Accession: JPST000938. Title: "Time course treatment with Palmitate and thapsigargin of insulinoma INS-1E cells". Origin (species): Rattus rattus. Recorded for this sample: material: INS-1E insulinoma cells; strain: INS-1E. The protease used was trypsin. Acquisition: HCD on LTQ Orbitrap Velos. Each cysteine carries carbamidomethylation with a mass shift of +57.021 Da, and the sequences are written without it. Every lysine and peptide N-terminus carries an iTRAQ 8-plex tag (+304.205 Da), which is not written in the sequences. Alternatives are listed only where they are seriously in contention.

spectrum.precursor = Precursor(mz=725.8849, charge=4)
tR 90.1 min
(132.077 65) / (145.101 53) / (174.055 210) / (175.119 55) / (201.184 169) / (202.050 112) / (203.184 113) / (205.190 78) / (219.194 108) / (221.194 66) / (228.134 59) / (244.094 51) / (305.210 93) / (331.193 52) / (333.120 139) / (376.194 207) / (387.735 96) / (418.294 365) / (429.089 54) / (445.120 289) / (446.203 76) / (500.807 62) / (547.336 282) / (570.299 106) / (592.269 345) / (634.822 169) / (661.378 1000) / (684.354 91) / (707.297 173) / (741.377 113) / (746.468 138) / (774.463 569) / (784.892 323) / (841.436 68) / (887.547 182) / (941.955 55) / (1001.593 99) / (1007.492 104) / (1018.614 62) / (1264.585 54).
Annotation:
175.119: y1+
228.134: internal-NL
244.094: internal-EN
305.210: tag ion
333.120: internal-NW[+31.9898]
376.194: y4+
418.294: b1+
446.203: internal-LNW[+31.9898]
547.336: b2+
570.299: y8++
592.269: y6+
634.822: y9++
661.378: b3+
684.354: y10++
707.297: y7+
741.377: y11++
746.468: a4+
774.463: b4+
784.892: y12++
841.436: y13++
887.547: b5+
941.955: y14-NH3++
1001.593: b6+
1007.492: y15++
Best candidate: IENLLNW[+31.9898]LSNVEKDSEGSGR, 90%
Calculated monoisotopic mass: 2899.5137 Da; Precursor error: -1.1 ppm; Matched intensity: 75%; Bond coverage: 16 of 19; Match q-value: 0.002; Order taken from the database: S15-E16, G17-G19